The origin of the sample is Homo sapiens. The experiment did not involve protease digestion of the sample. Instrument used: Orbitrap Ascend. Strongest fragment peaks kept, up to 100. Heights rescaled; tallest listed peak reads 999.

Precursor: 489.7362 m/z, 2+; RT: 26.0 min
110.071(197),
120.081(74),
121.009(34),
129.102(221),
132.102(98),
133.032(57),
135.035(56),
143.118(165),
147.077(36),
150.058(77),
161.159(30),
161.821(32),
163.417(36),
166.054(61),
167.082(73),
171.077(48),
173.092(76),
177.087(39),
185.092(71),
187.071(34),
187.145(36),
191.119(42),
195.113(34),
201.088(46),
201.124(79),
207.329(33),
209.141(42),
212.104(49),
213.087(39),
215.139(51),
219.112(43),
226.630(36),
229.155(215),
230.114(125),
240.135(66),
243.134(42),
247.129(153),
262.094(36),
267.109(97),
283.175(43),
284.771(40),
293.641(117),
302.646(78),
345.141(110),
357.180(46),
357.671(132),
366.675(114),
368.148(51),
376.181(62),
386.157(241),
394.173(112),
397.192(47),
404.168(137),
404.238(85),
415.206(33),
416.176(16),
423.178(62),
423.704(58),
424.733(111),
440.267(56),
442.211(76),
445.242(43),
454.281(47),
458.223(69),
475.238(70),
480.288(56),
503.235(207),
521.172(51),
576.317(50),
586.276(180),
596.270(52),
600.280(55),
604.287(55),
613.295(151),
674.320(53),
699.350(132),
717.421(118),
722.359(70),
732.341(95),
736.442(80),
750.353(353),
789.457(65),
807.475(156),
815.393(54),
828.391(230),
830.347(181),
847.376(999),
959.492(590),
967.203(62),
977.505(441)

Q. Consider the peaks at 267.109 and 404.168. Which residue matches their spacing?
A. Subtraction gives 137.059, which matches the residue mass of histidine (H) (137.059).

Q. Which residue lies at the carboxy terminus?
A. Leucine or isoleucine, i.e. L/I.

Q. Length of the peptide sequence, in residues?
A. 8 amino acid residues.

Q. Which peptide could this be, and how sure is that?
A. HEHVTQDL
ID confidence: high

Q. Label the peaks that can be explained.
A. 132.102 [y1]; 247.129 [y2]; 267.109 [b2]; 404.168 [b3]; 503.235 [b4]; 604.287 [b5]; 302.646 [b5++]; 732.341 [b6]; 366.675 [b6++]; 847.376 [b7]; 357.180 [y3-H2O]; 458.223 [y4-H2O]; 386.157 [b3-H2O]; 586.276 [b5-H2O]; 293.641 [b5-H2O++]; 357.671 [b6-H2O++]; 830.347 [b7-NH3]; 345.141 [int. TQD]; 110.071 [Imm-H]

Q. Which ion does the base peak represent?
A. At m/z 847.376 the ion is b7, which denotes the first 7 residues (HEHVTQD), charge 1+.